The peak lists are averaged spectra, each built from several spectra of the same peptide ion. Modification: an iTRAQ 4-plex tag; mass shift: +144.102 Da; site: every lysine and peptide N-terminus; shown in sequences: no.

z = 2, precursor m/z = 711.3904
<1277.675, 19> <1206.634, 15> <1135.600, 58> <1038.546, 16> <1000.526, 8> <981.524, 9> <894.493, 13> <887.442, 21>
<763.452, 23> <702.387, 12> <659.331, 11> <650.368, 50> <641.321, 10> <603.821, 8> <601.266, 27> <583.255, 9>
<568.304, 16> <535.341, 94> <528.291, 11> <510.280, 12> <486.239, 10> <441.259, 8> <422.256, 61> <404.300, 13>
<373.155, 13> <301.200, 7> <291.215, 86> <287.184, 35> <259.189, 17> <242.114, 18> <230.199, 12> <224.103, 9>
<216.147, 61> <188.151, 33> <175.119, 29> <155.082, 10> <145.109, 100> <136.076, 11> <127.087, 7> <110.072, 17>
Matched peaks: 291.22 = y1; 422.26 = y2; 535.34 = y3; 650.37 = y4; 763.45 = y5; 894.49 = y6; 981.52 = y7; 1038.55 = y8; 1135.60 = y9; 568.30 = y9^2; 1206.63 = y10; 603.82 = y10^2; 216.15 = b1; 287.18 = b2; 441.26 = b4; 528.29 = b5; 659.33 = b6; 887.44 = b8; 1000.53 = b9; 510.28 = b5-H2O; 641.32 = b6-H2O; 188.15 = a1; 259.19 = a2; 702.39 = parent-H2O^2; 127.09 = internal PG-CO; 155.08 = internal PG; 224.10 = internal PGS-H2O; 242.11 = internal PGS; 373.16 = internal PGSM; 486.24 = internal PGSMI; 601.27 = internal PGSMID; 145.11 = cleaved tag
First choice: AAPGSMIDLMK (prob. 0.99)
Modified residues: only the fixed ones
Chemical formula: C56[13C]6H108N14[15N]2O17S2
Calculated mass: 1420.7662 Da
Cleavages seen: 10 of 10

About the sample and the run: Organism: Plasmodium falciparum. The experiment used HCD for fragmentation.